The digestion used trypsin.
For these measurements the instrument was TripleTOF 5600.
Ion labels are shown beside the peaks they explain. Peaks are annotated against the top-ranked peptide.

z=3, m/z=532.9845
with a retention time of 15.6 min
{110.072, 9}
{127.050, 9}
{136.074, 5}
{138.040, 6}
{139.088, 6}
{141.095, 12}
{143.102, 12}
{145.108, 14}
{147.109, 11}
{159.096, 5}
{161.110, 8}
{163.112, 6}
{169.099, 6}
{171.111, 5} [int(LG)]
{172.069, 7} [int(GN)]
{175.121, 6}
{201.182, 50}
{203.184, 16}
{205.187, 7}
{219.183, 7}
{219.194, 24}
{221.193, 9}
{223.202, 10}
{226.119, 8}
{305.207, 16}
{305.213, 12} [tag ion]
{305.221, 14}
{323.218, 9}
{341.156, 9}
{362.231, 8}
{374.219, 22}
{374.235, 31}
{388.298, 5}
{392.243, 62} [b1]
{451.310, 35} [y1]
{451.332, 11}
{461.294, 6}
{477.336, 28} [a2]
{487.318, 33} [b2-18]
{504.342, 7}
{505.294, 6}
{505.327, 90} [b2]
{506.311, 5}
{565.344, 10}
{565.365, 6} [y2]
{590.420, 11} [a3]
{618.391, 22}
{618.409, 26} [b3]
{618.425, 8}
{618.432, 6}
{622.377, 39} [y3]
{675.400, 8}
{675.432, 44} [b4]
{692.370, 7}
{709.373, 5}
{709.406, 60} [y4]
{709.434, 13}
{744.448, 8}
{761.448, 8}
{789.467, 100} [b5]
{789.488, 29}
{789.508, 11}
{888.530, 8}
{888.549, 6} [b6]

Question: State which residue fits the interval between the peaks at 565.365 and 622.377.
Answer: Difference 57.012, in line with glycine (G) (residue mass 57.021).

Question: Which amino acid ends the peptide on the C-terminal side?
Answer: Lysine (K).

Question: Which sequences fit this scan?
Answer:
#1 [+304.2054]-SLLGNVSGNK[+304.2054] (0.99)

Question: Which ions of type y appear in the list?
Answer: y1, y2, y3 and y4.

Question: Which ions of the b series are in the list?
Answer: b1, b2, b3, b4, b5 and b6.

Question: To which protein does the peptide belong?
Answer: Band 7 domain-containing protein (Ahy_A02g009817, A0A445EIG7), residues 354 to 363 (other genes whose proteins hold it: 3).